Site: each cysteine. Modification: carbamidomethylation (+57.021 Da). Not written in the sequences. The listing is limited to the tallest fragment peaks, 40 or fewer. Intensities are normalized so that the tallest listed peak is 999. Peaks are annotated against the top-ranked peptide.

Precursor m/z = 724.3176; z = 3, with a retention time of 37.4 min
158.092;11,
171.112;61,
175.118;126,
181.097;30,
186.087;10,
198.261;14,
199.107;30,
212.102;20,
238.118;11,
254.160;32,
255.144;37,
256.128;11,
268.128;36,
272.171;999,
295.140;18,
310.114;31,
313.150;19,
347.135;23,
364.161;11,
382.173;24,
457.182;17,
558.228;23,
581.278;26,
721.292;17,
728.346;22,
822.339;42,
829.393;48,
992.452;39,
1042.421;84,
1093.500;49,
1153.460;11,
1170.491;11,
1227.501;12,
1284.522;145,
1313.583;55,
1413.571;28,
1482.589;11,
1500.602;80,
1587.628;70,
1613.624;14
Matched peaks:
175.118 → y1
272.171 → y2
581.278 → y5
728.346 → y6
829.393 → y7
992.452 → y8
1093.500 → y9
1313.583 → y11
212.102 → b3
313.150 → b4
158.092 → y1-NH3
254.160 → y2-H2O
255.144 → y2-NH3
295.140 → b4-H2O
382.173 → b5-H2O
171.112 → int(PT-CO)
181.097 → int(PT-H2O)
186.087 → int(GQ)
199.107 → int(PT)
238.118 → int(GPT-H2O)
256.128 → int(GPT)
310.114 → int(HGD)
457.182 → int(FHGD)
Interpretation: GGPTSSEGGQGYTYTFHGDPR, very high
Elemental formula: C93H131N27O34 | Calculated mass: 2169.9352 Da | Intensity explained: 73% | Bond coverage: 10 of 20 | Residues whose order the peaks leave open: G1-P3, S5-Q10, G11-Y12, H17-D19

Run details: Sample species: Schistosoma mansoni. Conditions of this sample: material: esophageal fragment of adult worm; time: adult, 45 days after mouse infection. The proteins had been digested by trypsin. Spectrometer: Q Exactive HF.